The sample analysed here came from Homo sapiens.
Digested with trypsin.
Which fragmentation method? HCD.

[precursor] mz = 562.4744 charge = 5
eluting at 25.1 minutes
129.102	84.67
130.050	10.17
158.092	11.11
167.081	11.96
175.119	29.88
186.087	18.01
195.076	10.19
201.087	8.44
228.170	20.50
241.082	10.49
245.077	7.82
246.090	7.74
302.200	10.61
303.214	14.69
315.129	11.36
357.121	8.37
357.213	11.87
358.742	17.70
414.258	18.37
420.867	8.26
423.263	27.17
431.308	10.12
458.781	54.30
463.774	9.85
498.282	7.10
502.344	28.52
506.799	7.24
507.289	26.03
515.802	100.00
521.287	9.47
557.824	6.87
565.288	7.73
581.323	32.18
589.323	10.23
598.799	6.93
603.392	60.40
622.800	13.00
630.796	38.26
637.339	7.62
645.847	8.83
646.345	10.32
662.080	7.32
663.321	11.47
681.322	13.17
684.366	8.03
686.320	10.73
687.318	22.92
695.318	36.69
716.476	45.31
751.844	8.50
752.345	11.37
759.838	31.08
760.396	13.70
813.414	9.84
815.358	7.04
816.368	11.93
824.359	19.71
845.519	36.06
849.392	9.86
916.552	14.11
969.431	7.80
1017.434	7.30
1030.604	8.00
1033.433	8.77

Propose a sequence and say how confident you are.
#1 VKEM(+15.99)NERLEDEEEMNAELTAKKR	95%

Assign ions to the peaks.
y1	175.119
y2	303.214
y3	431.308
y4	502.344
y5	603.392
y5²⁺	302.200
y6	716.476
y6²⁺	358.742
y7	845.519
y7²⁺	423.263
y8	916.552
y8²⁺	458.781
y9	1030.604
y9²⁺	515.802
y10²⁺	581.323
y11²⁺	645.847
b2	228.170
b3	357.213
b10²⁺	630.796
b10³⁺	420.867
b11²⁺	695.318
b12²⁺	759.838
b13²⁺	824.359
y1-NH3	158.092
y7-H2O²⁺	414.258
y9-H2O²⁺	506.799
y9-NH3²⁺	507.289
b13-H2O²⁺	815.358
internal NA	186.087
internal AE	201.087
internal ED	245.077
internal MN	246.090
internal NAE	315.129
y11²⁺ M+1	646.345

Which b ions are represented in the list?
b2, b3, b10, b11, b12 and b13.

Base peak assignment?
Peak m/z 515.802 -> y9²⁺: the last 9 residues (NAELTAKKR), charge 2+.

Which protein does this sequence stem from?
Myosin-6 (MYH6, P13533), residues 921 to 943 (not unique: other genes encoding it, 1).